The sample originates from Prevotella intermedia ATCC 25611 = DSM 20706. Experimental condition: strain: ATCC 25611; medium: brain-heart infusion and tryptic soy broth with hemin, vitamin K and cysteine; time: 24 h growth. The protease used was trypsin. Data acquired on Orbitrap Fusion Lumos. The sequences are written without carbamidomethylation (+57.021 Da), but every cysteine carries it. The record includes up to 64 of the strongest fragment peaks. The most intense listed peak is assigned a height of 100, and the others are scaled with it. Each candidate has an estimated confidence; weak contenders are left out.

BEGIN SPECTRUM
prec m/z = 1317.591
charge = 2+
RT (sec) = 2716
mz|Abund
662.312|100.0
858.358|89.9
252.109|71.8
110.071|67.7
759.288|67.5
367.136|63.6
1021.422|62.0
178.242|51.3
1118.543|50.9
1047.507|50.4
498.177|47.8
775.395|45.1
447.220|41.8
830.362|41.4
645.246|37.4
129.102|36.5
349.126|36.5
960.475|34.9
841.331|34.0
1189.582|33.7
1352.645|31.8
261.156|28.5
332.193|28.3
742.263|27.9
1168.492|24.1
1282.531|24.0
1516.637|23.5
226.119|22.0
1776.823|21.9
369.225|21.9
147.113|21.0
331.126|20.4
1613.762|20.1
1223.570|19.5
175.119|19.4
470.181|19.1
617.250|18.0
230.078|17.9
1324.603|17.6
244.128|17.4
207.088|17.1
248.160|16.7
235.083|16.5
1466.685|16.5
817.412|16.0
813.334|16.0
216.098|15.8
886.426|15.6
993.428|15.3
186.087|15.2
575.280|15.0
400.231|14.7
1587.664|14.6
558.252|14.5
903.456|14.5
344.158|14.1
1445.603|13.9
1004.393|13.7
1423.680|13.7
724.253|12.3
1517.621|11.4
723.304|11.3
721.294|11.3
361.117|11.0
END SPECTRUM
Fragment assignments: 147.11 (y1) | 261.16 (y2) | 332.19 (y3) | 447.22 (y4) | 575.28 (y5) | 662.31 (y6) | 775.40 (y7) | 903.46 (y8) | 960.48 (y9) | 1047.51 (y10) | 1118.54 (y11) | 1189.58 (y12) | 1352.65 (y13) | 1466.69 (y14) | 1613.76 (y15) | 1776.82 (y16) | 252.11 (b2) | 367.14 (b3) | 498.18 (b4) | 645.25 (b5) | 759.29 (b6) | 858.36 (b7) | 1021.42 (b8) | 1168.49 (b9) | 1282.53 (b10) | 1445.60 (b11) | 723.30 (b11++) | 1516.64 (b12) | 1587.66 (b13) | 129.10 (y1-H2O) | 244.13 (y2-NH3) | 558.25 (y5-NH3) | 886.43 (y8-NH3) | 235.08 (b2-NH3) | 349.13 (b3-H2O) | 742.26 (b6-NH3) | 841.33 (b7-NH3) | 1004.39 (b8-NH3) | 470.18 (a4) | 617.25 (a5) | 830.36 (a7) | 993.43 (a8) | 186.09 (int(GQ)) | 216.10 (int(SQ)) | 230.08 (int(ND)) | 331.13 (int(SQD)) | 344.16 (int(ASGQ)) | 361.12 (int(NDM)) | 110.07 (imm(H))
Interpretation: HNDMFNVYFNYAASGQISQDANK
How sure: confident
Modified residues: none | Explained intensity: 85% | Backbone bonds with an ion: 21 of 22 | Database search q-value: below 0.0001